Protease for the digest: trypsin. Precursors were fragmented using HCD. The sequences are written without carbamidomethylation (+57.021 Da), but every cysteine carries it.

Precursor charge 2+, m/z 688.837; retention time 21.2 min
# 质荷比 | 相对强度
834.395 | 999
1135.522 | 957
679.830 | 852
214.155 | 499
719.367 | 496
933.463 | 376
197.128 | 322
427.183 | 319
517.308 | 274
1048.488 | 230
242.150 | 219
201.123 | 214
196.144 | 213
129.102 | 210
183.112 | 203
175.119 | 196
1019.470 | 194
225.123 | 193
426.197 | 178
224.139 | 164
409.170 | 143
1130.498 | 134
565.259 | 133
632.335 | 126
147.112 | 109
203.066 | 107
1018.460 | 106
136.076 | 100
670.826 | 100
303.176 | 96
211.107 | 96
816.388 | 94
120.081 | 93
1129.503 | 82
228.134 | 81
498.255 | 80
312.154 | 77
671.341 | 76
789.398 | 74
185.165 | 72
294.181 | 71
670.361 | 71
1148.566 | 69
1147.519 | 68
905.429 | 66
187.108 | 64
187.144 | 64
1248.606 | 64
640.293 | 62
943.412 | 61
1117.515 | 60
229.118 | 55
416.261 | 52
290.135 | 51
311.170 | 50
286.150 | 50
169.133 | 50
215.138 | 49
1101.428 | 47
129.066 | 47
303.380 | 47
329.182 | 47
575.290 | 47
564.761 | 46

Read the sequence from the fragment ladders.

The uncharged mass of the precursor at m/z 688.837 (2+) is 1375.659 Da.

Starting from water plus a proton (19.018), the y series reads from the C-terminus:
y1 175.119: +156.101 = R
y2 303.176: +128.057 = Q
y3 416.261: +113.085 = L/I
y4 517.308: +101.047 = T
y5 632.335: +115.027 = D
y6 719.367: +87.032 = S
y7 834.395: +115.028 = D
y8 933.463: +99.068 = V
y9 1048.488: +115.025 = D
y10 1135.522: +87.034 = S
y11 1248.606: +113.084 = L/I
From the end of the y ladder to the whole peptide (MH+): 128.06 = Q

b series read N-terminus first; origin at a proton (1.007):
b2 242.150: +241.143 = tentatively L/I + Q, order unknown
b3 329.182: +87.032 = S

matched_peptide = QLSDVDSDTIQR; calculated_mass = 1375.658 Da. Note that the steps do not separate L from I.

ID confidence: 99%
Peak labels: y1 175.119 | y2 303.176 | y3 416.261 | y4 517.308 | y5 632.335 | y6 719.367 | y7 834.395 | y8 933.463 | y9 1048.488 | y10 1135.522 | y11 1248.606 | b2 242.150 | b3 329.182 | y2-NH3 286.150 | y7-H2O 816.388 | y10-H2O 1117.515 | b2-H2O 224.139 | b2-NH3 225.123 | b3-H2O 311.170 | b3-NH3 312.154 | b4-H2O 426.197 | b4-NH3 427.183 | b6-H2O 640.293 | a2 214.155 | prec-H2O²⁺ 679.830 | int LS-H2O 183.112 | int TI-CO 187.144 | int TI-H2O 197.128 | int LS 201.123 | int SD 203.066 | int TI 215.138